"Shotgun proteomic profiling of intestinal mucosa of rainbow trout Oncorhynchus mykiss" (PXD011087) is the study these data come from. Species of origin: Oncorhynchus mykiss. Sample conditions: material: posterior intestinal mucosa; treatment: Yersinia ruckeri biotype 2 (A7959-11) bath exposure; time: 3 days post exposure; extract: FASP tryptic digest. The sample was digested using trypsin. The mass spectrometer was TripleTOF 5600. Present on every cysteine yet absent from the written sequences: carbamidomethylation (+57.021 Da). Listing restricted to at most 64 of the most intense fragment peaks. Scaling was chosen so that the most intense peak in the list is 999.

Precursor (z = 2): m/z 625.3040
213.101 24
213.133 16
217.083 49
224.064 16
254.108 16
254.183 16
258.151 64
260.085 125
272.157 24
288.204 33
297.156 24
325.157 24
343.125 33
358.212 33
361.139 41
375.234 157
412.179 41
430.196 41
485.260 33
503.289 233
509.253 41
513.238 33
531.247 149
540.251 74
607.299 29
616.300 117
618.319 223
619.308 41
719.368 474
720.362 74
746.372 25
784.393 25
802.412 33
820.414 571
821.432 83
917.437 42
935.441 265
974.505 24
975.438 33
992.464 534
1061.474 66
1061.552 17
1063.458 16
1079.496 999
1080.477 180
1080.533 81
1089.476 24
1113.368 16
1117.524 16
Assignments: y2 = 288.204; y3 = 375.234; y4 = 503.289; y5 = 618.319; y6 = 719.368; y7 = 820.414; y8 = 935.441; y9 = 992.464; y10 = 1079.496; y10++ = 540.251; b5 = 430.196; y3-NH3 = 358.212; y7-H2O = 802.412; y8-H2O = 917.437; y9-NH3 = 975.438; b4-H2O = 297.156; b5-H2O = 412.179; precursor-H2O++ = 616.300; internal-DT = 217.083; internal-SGD = 260.085
Candidate: GLSGDTTDQSLR
Est. probability: 0.99
Chemical formula: C49H84N16O22; Monoisotopic mass: 1248.5946 Da; Mass error: -0.9 ppm; Share of listed intensity explained: 77%; Backbone bonds with an ion: 9 of 11; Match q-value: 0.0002; Residues whose order the peaks leave open: G1-L2, L11-R12